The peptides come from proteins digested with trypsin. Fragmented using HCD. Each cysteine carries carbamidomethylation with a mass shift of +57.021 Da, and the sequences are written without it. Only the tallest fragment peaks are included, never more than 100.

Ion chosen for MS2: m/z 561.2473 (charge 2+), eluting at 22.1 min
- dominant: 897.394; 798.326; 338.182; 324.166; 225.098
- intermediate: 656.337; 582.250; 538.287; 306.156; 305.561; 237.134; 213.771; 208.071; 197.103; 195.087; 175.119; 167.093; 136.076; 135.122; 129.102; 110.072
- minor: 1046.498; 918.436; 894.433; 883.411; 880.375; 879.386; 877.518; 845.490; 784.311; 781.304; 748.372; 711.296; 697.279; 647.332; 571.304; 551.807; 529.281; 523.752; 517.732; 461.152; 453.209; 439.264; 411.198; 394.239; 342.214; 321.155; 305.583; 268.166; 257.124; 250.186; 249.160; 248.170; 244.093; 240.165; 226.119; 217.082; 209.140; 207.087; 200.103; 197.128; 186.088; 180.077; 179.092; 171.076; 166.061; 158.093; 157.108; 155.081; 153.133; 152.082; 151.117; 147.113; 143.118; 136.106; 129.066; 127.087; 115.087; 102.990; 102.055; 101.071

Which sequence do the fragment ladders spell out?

Neutral mass 1120.480 Da (precursor m/z 561.2473, 2+).

y series, reading in from the C-terminus, initial value water plus a proton (19.018):
y1 175.119: +156.101 = R
y2 338.182: +163.063 = Y
y3 453.209: +115.027 = D
y4 582.250: +129.041 = E
y5 711.296: +129.046 = E
y6 798.326: +87.030 = S
y7 897.394: +99.068 = V
Difference between MH+ and the last y ion: 224.09 = perhaps H + S (order unknown)

Take a proton (1.007) as the start and read the b series from the N-terminus:
b2 225.098: +224.091 = perhaps H + S (order unknown)
b3 324.166: +99.068 = V
b4 411.198: +87.032 = S
b? 784.311: +373.113 = an unassigned stretch
Subtracting water and the last b ion from MH+: 319.17 = perhaps R + Y (order unknown)

Reading, N- to C-terminus: (224.091 Da)VSEEDYR (unresolved stretches are given as masses).

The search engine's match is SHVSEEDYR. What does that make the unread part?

Gap 224.091 -> SH (224.091)
Whole peptide: calculated 1120.479 Da, measured 1120.480.

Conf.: 99%
What each peak is: imm E (102.055), imm H (110.072), imm Y (136.076), y1-H2O (157.108), y1-NH3 (158.093), y1 (175.119), a2 (197.103), b2-H2O (207.087), HV-CO internal (209.140), SE internal (217.082), b2 (225.098), HV internal (237.134), b3-H2O (306.156), y2-NH3 (321.155), b3 (324.166), y2 (338.182), b4 (411.198), y3 (453.209), SEED internal (461.152), y8++ (517.732), y4 (582.250), y5 (711.296), y6-NH3 (781.304), b7 (784.311), y6 (798.326), y7-H2O (879.386), y7-NH3 (880.375), y7 (897.394)